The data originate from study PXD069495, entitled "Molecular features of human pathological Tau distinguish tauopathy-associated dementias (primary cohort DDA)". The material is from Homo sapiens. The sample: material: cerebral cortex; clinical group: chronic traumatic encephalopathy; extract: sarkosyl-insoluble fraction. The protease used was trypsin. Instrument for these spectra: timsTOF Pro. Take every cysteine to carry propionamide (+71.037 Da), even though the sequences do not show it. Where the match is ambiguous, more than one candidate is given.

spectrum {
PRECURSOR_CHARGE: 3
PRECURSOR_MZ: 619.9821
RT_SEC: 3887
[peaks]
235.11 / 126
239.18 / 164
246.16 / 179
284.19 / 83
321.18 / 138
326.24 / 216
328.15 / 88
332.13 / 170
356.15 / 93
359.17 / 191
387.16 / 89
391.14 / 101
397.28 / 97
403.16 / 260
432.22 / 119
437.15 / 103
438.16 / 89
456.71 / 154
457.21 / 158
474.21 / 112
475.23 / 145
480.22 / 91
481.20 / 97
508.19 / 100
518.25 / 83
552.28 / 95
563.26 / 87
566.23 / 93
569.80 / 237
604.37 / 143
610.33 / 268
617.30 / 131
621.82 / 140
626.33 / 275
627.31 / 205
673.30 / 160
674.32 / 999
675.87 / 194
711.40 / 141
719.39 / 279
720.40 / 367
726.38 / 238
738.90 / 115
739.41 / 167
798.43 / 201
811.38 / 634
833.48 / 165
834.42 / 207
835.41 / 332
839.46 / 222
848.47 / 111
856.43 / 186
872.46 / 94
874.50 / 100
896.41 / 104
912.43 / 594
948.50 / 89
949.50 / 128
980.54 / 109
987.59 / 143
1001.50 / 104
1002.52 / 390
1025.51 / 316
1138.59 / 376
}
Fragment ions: y2 +AR at 246.16 | y4 +AD at 432.22 | y6 +AN at 617.30 | y7 +G at 674.32 | y8 +H at 811.38 | y9 +T at 912.43 | y9^2 at 456.71 | y10 +L at 1025.51 | y11 +L at 1138.59 | y11^2 at 569.80 | y13^2 +IV at 675.87 | y14^2 +A at 711.40 | y15^2 +C at 798.43 | b3 +FDC at 437.15 | b4 +A at 508.19 | y12-H2O^2 at 610.33 | a2 at 235.11 | IVL internal at 326.24 | CAI internal at 359.17 | AIVL internal at 397.28
Candidate: FDCAIVLLTHGANADAR
Estimated probability: 0.99
Precursor mass error: +2.2 ppm
Bond coverage: 11 of 16
Source protein: 85/88 kDa calcium-independent phospholipase A2 (PLA2G6, O60733)
Location: 330-346
Protein's organism: Homo sapiens
Measured neutral mass: 1856.924 Da